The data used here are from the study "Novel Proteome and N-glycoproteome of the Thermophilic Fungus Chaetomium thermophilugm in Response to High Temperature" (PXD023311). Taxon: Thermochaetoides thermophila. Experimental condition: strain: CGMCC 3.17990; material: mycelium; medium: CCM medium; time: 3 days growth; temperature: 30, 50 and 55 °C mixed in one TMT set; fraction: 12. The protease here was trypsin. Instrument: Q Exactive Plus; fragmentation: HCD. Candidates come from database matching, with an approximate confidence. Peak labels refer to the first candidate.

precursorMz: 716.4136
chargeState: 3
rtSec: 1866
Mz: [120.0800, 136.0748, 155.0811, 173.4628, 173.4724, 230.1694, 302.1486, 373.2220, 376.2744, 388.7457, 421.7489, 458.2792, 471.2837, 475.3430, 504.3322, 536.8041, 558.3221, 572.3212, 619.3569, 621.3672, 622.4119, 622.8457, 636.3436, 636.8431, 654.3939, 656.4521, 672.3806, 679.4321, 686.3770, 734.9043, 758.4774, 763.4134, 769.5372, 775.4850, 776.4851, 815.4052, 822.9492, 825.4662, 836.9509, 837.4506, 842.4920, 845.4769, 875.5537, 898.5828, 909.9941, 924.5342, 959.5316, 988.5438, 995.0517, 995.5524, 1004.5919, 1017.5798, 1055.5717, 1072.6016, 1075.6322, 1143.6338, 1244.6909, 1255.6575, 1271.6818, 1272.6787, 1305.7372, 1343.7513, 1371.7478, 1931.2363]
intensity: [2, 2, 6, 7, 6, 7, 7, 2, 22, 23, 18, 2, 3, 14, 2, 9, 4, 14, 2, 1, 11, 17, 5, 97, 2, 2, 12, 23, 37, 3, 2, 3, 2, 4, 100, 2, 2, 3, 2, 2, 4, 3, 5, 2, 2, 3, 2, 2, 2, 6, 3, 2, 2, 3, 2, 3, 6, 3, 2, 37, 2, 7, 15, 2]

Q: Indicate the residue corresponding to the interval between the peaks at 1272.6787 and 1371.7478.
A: Delta = 99.0691; match: valine (V) (residue mass 99.0684).

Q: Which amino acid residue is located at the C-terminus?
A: Lysine (K).

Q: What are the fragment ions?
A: 376.2744 -> y1 +K[+229.1629] | 475.3430 -> y2 +V | 622.4119 -> y3 +F | 679.4321 -> y4 +G | 776.4851 -> y5 +P | 388.7457 -> y5 2+ | 875.5537 -> y6 +V | 1004.5919 -> y7 +E | 1075.6322 -> y8 +A | 1305.7372 -> y10 +VM | 845.4769 -> y13 2+ +RID | 458.2792 -> b2 +[+229.1629]-LD | 842.4920 -> b5 +RID | 421.7489 -> b5 2+ | 471.2837 -> b6 2+ +V | 1072.6016 -> b7 +M | 536.8041 -> b7 2+ | 1143.6338 -> b8 +A | 572.3212 -> b8 2+ | 1272.6787 -> b9 +E | 636.8431 -> b9 2+ | 1371.7478 -> b10 +V | 686.3770 -> b10 2+ | 734.9043 -> b11 2+ +P | 763.4134 -> b12 2+ +G | 836.9509 -> b13 2+ +F | 825.4662 -> b5-NH3 | 924.5342 -> b6-NH3 | 1055.5717 -> b7-NH3 | 1255.6575 -> b9-NH3 | 1244.6909 -> a9 | 1343.7513 -> a10 | 155.0811 -> int. PG | 302.1486 -> int. PGF | 120.0800 -> immonium F | 230.1694 -> tag ion | 837.4506 -> b13 2+ isotope

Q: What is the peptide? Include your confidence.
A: [+229.1629]-LDRIDVMAEVPGFVK[+229.1629] (0.99)

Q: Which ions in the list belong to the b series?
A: b2, b5, b6, b7, b8, b9, b10, b11, b12 and b13.

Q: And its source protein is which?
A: Survival factor 1 (CTHT_0031420, G0S4L4, Chaetomium thermophilum), residues 318 to 332.